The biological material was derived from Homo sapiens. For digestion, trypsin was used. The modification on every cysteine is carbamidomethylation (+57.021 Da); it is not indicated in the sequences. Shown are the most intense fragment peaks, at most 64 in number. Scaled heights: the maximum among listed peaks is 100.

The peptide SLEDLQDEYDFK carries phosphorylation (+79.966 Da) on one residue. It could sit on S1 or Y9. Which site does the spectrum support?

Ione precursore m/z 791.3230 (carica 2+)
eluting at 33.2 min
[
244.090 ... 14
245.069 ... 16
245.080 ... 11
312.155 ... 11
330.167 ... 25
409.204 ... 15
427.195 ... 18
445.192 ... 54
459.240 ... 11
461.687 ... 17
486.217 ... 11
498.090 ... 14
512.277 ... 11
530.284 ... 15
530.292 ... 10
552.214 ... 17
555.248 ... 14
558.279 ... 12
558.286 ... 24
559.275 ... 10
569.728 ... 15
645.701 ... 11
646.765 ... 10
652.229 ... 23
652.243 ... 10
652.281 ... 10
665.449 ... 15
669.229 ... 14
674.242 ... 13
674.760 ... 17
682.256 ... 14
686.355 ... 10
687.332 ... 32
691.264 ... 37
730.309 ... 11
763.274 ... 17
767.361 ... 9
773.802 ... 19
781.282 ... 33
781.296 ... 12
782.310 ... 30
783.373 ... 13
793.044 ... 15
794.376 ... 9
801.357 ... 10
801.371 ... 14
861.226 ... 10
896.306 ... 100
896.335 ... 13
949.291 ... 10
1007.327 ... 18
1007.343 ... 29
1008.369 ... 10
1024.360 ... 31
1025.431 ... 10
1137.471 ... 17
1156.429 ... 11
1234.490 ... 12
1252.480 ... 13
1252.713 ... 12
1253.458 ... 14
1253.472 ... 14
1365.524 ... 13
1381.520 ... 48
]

The modification is on Y9: SLEDLQDEY[Phospho]DFK. Take b4 at 445.192, y6 at 896.306 and y10 at 1381.520: this evidence fits Y9 and not S1.

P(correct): 99%
Peak annotations:
m/z 312.155: b3-18
m/z 330.167: b3
m/z 409.204: y3
m/z 445.192: b4
m/z 486.217: EDLQ internal
m/z 530.284: a5
m/z 558.279: b5
m/z 652.243: y4
m/z 682.256: y10-18^2
m/z 691.264: y10^2
m/z 763.274: y5-18
m/z 781.282: y5
m/z 782.310: precursor-18^2
m/z 801.357: b7
m/z 896.306: y6
m/z 1007.343: y7-17
m/z 1024.360: y7
m/z 1252.480: y9
m/z 1381.520: y10